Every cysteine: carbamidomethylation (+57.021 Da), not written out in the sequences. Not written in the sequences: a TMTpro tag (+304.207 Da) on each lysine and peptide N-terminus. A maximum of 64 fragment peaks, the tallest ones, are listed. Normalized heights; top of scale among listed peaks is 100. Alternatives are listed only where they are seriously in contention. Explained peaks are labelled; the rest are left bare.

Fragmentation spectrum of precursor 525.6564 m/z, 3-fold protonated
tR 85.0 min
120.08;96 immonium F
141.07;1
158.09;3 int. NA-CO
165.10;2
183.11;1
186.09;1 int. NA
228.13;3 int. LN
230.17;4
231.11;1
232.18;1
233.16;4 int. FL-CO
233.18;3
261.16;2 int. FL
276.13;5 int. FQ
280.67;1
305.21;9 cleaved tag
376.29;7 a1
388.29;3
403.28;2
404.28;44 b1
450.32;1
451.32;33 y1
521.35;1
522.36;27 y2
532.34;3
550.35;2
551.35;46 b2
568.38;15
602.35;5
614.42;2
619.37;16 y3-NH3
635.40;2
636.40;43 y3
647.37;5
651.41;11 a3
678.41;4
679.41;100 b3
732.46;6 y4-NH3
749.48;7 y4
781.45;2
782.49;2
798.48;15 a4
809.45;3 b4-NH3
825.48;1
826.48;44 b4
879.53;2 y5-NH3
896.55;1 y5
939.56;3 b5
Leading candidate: VFQFLNAK, secure, 99%
Chemical formula: C63[13C]14H121N13[15N]4O17 | Monoisotopic mass: 1573.9477 Da | Share of listed intensity explained: 89% | Cleavages seen: 7 of 7 | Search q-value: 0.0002 | Protein match: Large ribosomal subunit protein eL24 (Rpl24, P83732) | Organism: Rattus norvegicus | Precursor neutral mass: 1573.947 Da | Order taken from the database: none

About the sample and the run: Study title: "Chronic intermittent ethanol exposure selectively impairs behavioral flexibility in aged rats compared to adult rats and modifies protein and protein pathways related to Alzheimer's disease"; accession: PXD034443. Source species: Rattus norvegicus. Sample conditions: material: hippocampus; time: aged (70 weeks old at start); tmt mix: ethanol gavage and water gavage rats; fraction: 4. Digestion was done with trypsin. Instrument = Q Exactive HF.